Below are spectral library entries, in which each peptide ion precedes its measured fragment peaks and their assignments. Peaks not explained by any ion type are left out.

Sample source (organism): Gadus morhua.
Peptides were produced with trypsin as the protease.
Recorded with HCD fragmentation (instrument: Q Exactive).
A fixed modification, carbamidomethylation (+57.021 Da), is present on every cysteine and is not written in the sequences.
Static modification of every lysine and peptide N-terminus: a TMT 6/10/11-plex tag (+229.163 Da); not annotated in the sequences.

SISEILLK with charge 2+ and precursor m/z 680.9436
Masse 230.170, Int. 100 "intact tag"
Masse 289.207, Int. 11 "a1"
Masse 317.202, Int. 36 "b1"
Masse 330.165, Int. 4 "internal-ISE"
Masse 376.275, Int. 62 "y1"
Masse 402.291, Int. 15 "a2"
Masse 430.286, Int. 21 "b2"
Masse 489.359, Int. 35 "y2"
Masse 517.318, Int. 15 "b3"
Masse 602.443, Int. 35 "y3"
Masse 618.365, Int. 12 "a4"
Masse 628.350, Int. 4 "b4-H2O"
Masse 646.360, Int. 56 "b4"
Masse 671.939, Int. 13 "prec-H2O(2+)"
Masse 715.527, Int. 19 "y4"
Masse 731.449, Int. 9 "a5"
Masse 759.444, Int. 51 "b5"
Masse 844.570, Int. 8 "y5"
Masse 872.528, Int. 47 "b6"
Masse 931.602, Int. 28 "y6"
Masse 985.611, Int. 17 "b7"
Masse 1044.685, Int. 11 "y7"
Confidence: firm, 99%

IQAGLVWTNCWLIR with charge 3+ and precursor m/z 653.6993
Masse 159.092, Int. 67 "imm(W)"
Masse 175.119, Int. 29 "y1"
Masse 230.170, Int. 39 "intact tag"
Masse 288.203, Int. 10 "y2"
Masse 315.259, Int. 7 "a1"
Masse 343.254, Int. 15 "b1"
Masse 401.287, Int. 10 "y3"
Masse 471.313, Int. 22 "b2"
Masse 542.350, Int. 13 "b3"
Masse 587.366, Int. 13 "y4"
Masse 599.371, Int. 100 "b4"
Masse 684.461, Int. 32 "a5"
Masse 712.456, Int. 96 "b5"
Masse 747.394, Int. 13 "y5"
Masse 811.524, Int. 41 "b6"
Masse 861.440, Int. 27 "y6"
Masse 962.488, Int. 42 "y7"
Masse 1148.567, Int. 35 "y8"
Confidence: firm, 99%

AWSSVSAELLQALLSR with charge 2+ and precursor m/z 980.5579
Masse 159.092, Int. 15 "imm(W)"
Masse 175.119, Int. 25 "y1"
Masse 230.170, Int. 100 "intact tag"
Masse 273.212, Int. 34 "a1"
Masse 301.207, Int. 79 "b1"
Masse 459.291, Int. 13 "a2"
Masse 487.287, Int. 35 "b2"
Masse 559.356, Int. 9 "y5"
Masse 574.319, Int. 19 "b3"
Masse 643.339, Int. 11 "b4-H2O"
Masse 661.351, Int. 24 "b4"
Masse 732.424, Int. 9 "a5"
Masse 760.419, Int. 17 "b5"
Masse 800.499, Int. 9 "y7"
Masse 819.456, Int. 23 "a6"
Masse 847.452, Int. 12 "b6"
Masse 913.583, Int. 21 "y8"
Masse 918.488, Int. 11 "b7"
Masse 971.552, Int. 15 "prec-H2O(2+)"
Masse 1047.531, Int. 38 "b8"
Masse 1113.663, Int. 12 "y10"
Masse 1160.615, Int. 23 "b9"
Masse 1200.695, Int. 36 "y11"
Masse 1273.699, Int. 15 "b10"
Masse 1299.764, Int. 15 "y12"
Masse 1386.794, Int. 22 "y13"
Masse 1473.828, Int. 38 "y14"
Masse 1659.906, Int. 40 "y15"
Confidence: firm, 99%

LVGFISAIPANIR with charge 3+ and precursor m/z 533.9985
Masse 120.081, Int. 20 "imm(F)"
Masse 141.102, Int. 3 "internal-PA-CO"
Masse 158.092, Int. 2 "y1-NH3"
Masse 169.097, Int. 5 "internal-PA"
Masse 175.119, Int. 11 "y1"
Masse 183.113, Int. 5 "internal-IS-H2O"
Masse 200.139, Int. 4 "internal-NI-CO"
Masse 201.123, Int. 2 "internal-IS"
Masse 228.134, Int. 2 "internal-NI"
Masse 230.170, Int. 16 "intact tag"
Masse 271.176, Int. 2 "y2-NH3"
Masse 283.140, Int. 15 "internal-PAN"
Masse 285.671, Int. 10 "y5(2+)"
Masse 288.203, Int. 2 "y2"
Masse 315.259, Int. 4 "a1"
Masse 343.254, Int. 12 "b1"
Masse 385.219, Int. 4 "y3-NH3"
Masse 396.224, Int. 5 "internal-IPAN"
Masse 402.246, Int. 4 "y3"
Masse 442.322, Int. 11 "b2"
Masse 473.282, Int. 10 "y4"
Masse 499.344, Int. 41 "b3"
Masse 553.309, Int. 10 "y5-NH3"
Masse 570.336, Int. 100 "y5"
Masse 618.417, Int. 18 "a4"
Masse 646.412, Int. 65 "b4"
Masse 683.419, Int. 8 "y6"
Masse 731.502, Int. 2 "a5"
Masse 754.457, Int. 6 "y7"
Masse 759.497, Int. 12 "b5"
Masse 828.518, Int. 25 "b6-H2O"
Masse 841.488, Int. 15 "y8"
Masse 846.528, Int. 17 "b6"
Masse 889.572, Int. 4 "a7"
Masse 899.554, Int. 8 "b7-H2O"
Masse 917.566, Int. 9 "b7"
Confidence: firm, 99%

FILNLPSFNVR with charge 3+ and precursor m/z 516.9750
Masse 120.081, Int. 8 "imm(F)"
Masse 157.097, Int. 7 "internal-PS-CO"
Masse 158.092, Int. 3 "y1-NH3"
Masse 167.081, Int. 3 "internal-PS-H2O"
Masse 175.119, Int. 15 "y1"
Masse 185.092, Int. 7 "internal-PS"
Masse 186.124, Int. 3 "internal-NV-CO"
Masse 200.139, Int. 2 "internal-LN-CO"
Masse 207.113, Int. 2 "internal-SF-CO"
Masse 214.118, Int. 3 "internal-NV"
Masse 228.134, Int. 2 "internal-LN"
Masse 230.170, Int. 14 "intact tag"
Masse 235.108, Int. 2 "internal-SF"
Masse 257.161, Int. 3 "y2-NH3"
Masse 262.118, Int. 4 "internal-FN"
Masse 274.187, Int. 3 "y2"
Masse 314.150, Int. 3 "internal-PSF-H2O"
Masse 332.160, Int. 2 "internal-PSF"
Masse 349.150, Int. 4 "internal-SFN"
Masse 349.243, Int. 8 "a1"
Masse 360.195, Int. 10 "y6(2+)"
Masse 371.203, Int. 6 "y3-NH3"
Masse 377.238, Int. 44 "b1"
Masse 388.230, Int. 5 "y3"
Masse 446.203, Int. 8 "internal-PSFN"
Masse 462.327, Int. 13 "a2"
Masse 490.323, Int. 74 "b2"
Masse 535.299, Int. 16 "y4"
Masse 545.271, Int. 3 "internal-PSFNV"
Masse 575.412, Int. 6 "a3"
Masse 603.406, Int. 64 "b3"
Masse 604.319, Int. 2 "y5-H2O"
Masse 622.331, Int. 49 "y5"
Masse 689.454, Int. 16 "a4"
Masse 701.373, Int. 9 "y6-H2O"
Masse 702.357, Int. 4 "y6-NH3"
Masse 717.450, Int. 87 "b4"
Masse 719.384, Int. 100 "y6"
Masse 802.539, Int. 3 "a5"
Masse 830.535, Int. 4 "b5"
Masse 832.467, Int. 2 "y7"
Confidence: firm, 99%

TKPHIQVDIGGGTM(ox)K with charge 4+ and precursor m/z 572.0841
Masse 110.072, Int. 66 "imm(H)"
Masse 230.170, Int. 90 "intact tag"
Masse 332.188, Int. 11 "y4-H2O(2+)"
Masse 344.741, Int. 11 "b2(2+)"
Masse 360.699, Int. 8 "y5-H2O(2+)"
Masse 376.275, Int. 91 "y1"
Masse 388.581, Int. 34 "b6(3+)"
Masse 459.312, Int. 33 "y2-CH4SO"
Masse 459.946, Int. 56 "b8(3+)"
Masse 461.797, Int. 90 "b4(2+)"
Masse 518.339, Int. 39 "b5(2+)"
Masse 523.311, Int. 26 "y2"
Masse 582.368, Int. 46 "b6(2+)"
Masse 631.903, Int. 10 "b7(2+)"
Masse 674.404, Int. 10 "y5-CH4SO"
Masse 688.476, Int. 8 "b2"
Masse 689.416, Int. 100 "b8(2+)"
Masse 731.425, Int. 23 "y6-CH4SO"
Masse 795.424, Int. 11 "y6"
Confidence: good, 90%